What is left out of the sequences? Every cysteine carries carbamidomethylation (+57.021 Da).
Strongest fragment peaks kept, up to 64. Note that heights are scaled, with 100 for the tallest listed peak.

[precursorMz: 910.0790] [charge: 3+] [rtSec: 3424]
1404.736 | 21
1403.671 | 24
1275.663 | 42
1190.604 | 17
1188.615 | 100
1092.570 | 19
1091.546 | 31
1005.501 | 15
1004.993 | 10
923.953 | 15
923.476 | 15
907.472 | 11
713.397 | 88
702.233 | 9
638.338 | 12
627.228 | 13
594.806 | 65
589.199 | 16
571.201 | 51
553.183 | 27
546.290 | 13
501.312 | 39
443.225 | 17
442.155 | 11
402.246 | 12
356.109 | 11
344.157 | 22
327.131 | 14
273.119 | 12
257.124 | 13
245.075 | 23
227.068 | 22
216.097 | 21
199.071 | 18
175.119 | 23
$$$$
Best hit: EDENTMYSGQAVQSPPSGHPDVQVR [high]
Chemical formula: C113H174N34O43S
Monoisotopic mass: 2727.2195 Da
Precursor mass error: -1.6 ppm
Intensity explained: 77%
Cleavages seen: 12 of 24
Precursor neutral mass: 2727.215 Da
Fragment assignments:
mz,ion
175.119,y1
216.097,int(NT)
227.068,b2-18
245.075,b2
257.124,int(GQA)
273.119,int(SGQ)
344.157,int(SGQA)
356.109,b3-18
402.246,y3
501.312,y4
546.290,y10(2+)
571.201,b5-18
589.199,b5
594.806,y11(2+)
638.338,y12(2+)
702.233,b6-18
713.397,y6
907.472,y8
923.476,y18(2+)
1004.993,y19(2+)
1005.501,y19(2+) M+1
1091.546,y10
1188.615,y11
1275.663,y12

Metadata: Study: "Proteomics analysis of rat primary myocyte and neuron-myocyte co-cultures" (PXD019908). The biological material was derived from Rattus norvegicus. Sample conditions: material: neonatal cardiomyocyte and sympathetic neuron co-culture cells; treatment: co-culture with sympathetic stellate neurons. The protein sample was treated with trypsin for digestion. Note that the instrument was Q Exactive.